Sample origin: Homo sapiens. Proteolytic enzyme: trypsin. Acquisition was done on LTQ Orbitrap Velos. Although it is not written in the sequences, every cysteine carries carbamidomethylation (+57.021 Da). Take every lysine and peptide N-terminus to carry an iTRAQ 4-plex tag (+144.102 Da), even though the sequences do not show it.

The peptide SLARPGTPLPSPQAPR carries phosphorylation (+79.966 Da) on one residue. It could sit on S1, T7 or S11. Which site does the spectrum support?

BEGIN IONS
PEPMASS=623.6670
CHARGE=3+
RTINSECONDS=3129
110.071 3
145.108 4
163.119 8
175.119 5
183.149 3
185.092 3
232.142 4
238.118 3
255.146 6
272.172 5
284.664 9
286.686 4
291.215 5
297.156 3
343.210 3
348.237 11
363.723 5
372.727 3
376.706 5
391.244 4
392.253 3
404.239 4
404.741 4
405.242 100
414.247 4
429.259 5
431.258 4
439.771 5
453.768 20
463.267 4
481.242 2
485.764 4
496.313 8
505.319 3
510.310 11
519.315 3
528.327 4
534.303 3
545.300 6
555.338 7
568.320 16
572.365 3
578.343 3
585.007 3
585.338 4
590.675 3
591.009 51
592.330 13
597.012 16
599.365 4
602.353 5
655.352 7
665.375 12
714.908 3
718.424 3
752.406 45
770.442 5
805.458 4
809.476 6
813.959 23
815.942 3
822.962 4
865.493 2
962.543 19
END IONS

T7 carries the modification: SLARPGT[Phospho]PLPSPQAPR. T7, not S11, is consistent with y6 at 655.352, y7 at 752.406 and y9 at 962.543. Putting the modification on T7 matches b1 at 232.142, b4(2+) at 286.686 and b6(2+) at 363.723; putting it on S1 does not.

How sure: confident
Matched peaks: 405.242 (b7-H3PO4(2+)); 591.009 (precursor-H3PO4(3+)); 752.406 (y7); 453.768 (b8-H3PO4(2+)); 962.543 (y9); 568.320 (y5); 510.310 (b9-H3PO4(2+)); 284.664 (y5(2+)); 555.338 (b4-NH3); 655.352 (y6); 255.146 (y2-NH3); 809.476 (b7-H3PO4); 376.706 (y7(2+)); 770.442 (y15-H3PO4(2+)); 272.172 (y2); 175.119 (y1); 363.723 (b6(2+)); 602.353 (b11-H3PO4(2+)); 286.686 (b4(2+)); 232.142 (b1); 145.108 (cleaved tag); 572.365 (b4); 714.908 (b13-H3PO4(2+)); 297.156 (int. PQA); 185.092 (int. PS); 343.210 (y3); 865.493 (y8); 481.242 (int. PSPQA)